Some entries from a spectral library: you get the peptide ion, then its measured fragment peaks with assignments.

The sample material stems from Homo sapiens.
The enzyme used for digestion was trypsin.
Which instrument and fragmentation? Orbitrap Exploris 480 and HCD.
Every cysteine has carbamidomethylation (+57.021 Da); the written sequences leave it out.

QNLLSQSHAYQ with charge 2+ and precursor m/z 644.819
129.103 = 44
130.051 = 21 = y1-NH3
136.077 = 32 = imm(Y)
147.077 = 53 = y1
175.120 = 34
181.062 = 16
198.088 = 23
201.125 = 82
216.101 = 15
225.099 = 55 = b2-H2O
226.082 = 23 = b2-NH3
226.697 = 100
229.119 = 21
230.131 = 24
240.136 = 46
243.110 = 76 = b2
258.122 = 19
294.145 = 18
296.136 = 33 = internal SHA
310.144 = 18 = y2
311.174 = 41
338.184 = 36 = b3-H2O
339.168 = 69 = b3-NH3
356.196 = 32 = b3
417.223 = 70
431.726 = 25
440.192 = 20 = internal SQSH
445.731 = 49 = b8-H2O^2
481.249 = 37 = b9-H2O^2
511.226 = 37
518.243 = 31 = y4
587.256 = 19 = y5-H2O
595.771 = 33
596.289 = 36
605.269 = 27 = y5
628.315 = 24
636.831 = 36
674.287 = 26
775.432 = 40
820.365 = 64 = y7
904.482 = 29
906.416 = 52
933.455 = 53 = y8
962.507 = 19
1017.442 = 17
1033.240 = 26
1033.521 = 42
1034.489 = 18
1061.480 = 22
1172.798 = 20
1205.707 = 18
How sure: 0.99